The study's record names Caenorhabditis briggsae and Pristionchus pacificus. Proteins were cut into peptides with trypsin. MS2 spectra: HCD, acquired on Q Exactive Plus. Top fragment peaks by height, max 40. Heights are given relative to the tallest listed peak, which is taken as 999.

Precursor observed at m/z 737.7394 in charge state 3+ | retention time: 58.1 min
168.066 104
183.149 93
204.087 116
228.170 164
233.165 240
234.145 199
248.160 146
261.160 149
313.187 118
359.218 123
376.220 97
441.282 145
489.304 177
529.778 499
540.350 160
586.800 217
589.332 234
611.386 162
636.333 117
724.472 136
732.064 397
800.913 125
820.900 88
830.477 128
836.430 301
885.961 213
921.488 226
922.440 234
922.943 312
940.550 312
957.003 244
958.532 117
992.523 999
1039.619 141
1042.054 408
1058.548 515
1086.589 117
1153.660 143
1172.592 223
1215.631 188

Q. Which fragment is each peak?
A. b(2) = 228.17, y(2) = 234.15, internal VAAA = 313.19, y(6)++ = 359.22, b(5) = 441.28, y(9)++ = 529.78, b(6) = 540.35, y(10)++ = 586.80, y(5) = 589.33, b(7) = 611.39, y(11)++ = 636.33, b(8) = 724.47, parent-NH3+++ = 732.06, y(14)++ = 800.91, y(15)++ = 836.43, y(16)++ = 885.96, y(17)++ = 921.49, b(10) = 940.55, y(18)++ = 957.00, y(19)++ = 992.52, b(11) = 1039.62, y(20)++ = 1042.05, y(9) = 1058.55, b(12) = 1153.66, y(10) = 1172.59

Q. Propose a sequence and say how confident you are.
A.
1) KVAAAVALTDVNPEDKQNLSK, secure, 99%
Apparently also in the isolation window: FLEQQNQVLQTK/2 at m/z 738.40, with y(2) = 248.16, b(2) = 261.16, y(3) = 376.22, y(4) = 489.30, y(7) = 830.48, y(8) = 958.53, y(9) = 1086.59, y(10) = 1215.63